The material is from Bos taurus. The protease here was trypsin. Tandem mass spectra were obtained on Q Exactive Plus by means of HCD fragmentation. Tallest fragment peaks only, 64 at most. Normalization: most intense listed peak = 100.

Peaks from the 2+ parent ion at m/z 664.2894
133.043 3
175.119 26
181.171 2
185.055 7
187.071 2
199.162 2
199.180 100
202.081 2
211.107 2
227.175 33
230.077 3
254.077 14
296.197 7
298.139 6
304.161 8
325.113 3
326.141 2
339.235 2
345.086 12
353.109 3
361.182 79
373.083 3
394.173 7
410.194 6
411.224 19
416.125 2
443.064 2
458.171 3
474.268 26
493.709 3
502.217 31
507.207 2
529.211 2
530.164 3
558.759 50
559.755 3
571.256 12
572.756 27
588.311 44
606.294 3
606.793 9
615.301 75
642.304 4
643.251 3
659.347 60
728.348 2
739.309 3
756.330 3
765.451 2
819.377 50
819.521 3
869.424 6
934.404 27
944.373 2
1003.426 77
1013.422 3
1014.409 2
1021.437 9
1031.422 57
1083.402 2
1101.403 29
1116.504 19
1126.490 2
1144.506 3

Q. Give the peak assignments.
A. immonium C(cam) (133.043); y1 (175.119); internal GE (187.071); a2 (199.180); b2 (227.175); b3-H3PO4 (296.197); y2 (304.161); y3 (361.182); b3 (394.173); y7 2+ (410.194); b4-H3PO4 (411.224); internal S[Phospho]DC[Carbamidomethyl] (443.064); y4 (474.268); y9-H3PO4 2+ (502.217); y10-H3PO4 2+ (558.759); b5-H3PO4 (571.256); y5 (588.311); precursor-H3PO4 2+ (615.301); y6 (659.347); b7-H3PO4 (756.330); y7 (819.377); b8-H3PO4 (869.424); y8 (934.404); y9-H3PO4 (1003.426); y9-H2O (1083.402); y9 (1101.403); y10-H3PO4 (1116.504)

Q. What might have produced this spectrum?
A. LLS[Phospho]DC[Carbamidomethyl]ANIGER
Estimated confidence: confident, 99%

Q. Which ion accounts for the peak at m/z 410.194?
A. m/z 410.194 is identified as y7 2+, representing the last 7 residues (CANIGER), charge 2+.

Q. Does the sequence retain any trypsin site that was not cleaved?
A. No missed sites.